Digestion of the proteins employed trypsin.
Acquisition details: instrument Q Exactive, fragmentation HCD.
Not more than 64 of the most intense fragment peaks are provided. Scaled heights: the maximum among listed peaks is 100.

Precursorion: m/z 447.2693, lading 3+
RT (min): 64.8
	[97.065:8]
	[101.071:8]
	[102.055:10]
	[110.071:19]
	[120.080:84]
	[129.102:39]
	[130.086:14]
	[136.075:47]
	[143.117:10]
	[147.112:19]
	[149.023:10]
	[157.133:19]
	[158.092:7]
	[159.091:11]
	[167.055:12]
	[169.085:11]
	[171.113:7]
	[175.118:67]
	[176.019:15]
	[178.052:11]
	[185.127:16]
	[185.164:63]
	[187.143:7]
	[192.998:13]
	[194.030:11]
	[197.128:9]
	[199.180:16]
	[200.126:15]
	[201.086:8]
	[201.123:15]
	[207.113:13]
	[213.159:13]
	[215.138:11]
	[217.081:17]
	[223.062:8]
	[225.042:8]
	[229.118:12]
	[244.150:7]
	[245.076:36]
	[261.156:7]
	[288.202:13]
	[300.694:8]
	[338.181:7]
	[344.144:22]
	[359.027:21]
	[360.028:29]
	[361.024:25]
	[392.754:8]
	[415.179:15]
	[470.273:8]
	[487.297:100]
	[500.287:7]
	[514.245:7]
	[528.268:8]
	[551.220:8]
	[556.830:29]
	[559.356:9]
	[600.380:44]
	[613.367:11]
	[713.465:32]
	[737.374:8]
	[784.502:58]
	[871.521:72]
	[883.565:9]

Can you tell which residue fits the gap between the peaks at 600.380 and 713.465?
Observed 113.085, residue mass 113.084, matched to leucine or isoleucine (L/I).

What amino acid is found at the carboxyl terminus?
That is arginine (R).

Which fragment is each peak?
158.092  y_1-NH3
175.118  y_1
199.180  a_2
244.150  y_4^2
300.694  y_5^2
344.144  IDD internal
392.754  y_7^2
470.273  y_4-NH3
487.297  y_4
600.380  y_5
713.465  y_6
784.502  y_7
883.565  y_8

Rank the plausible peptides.
IIDDVAILPSKR [99%]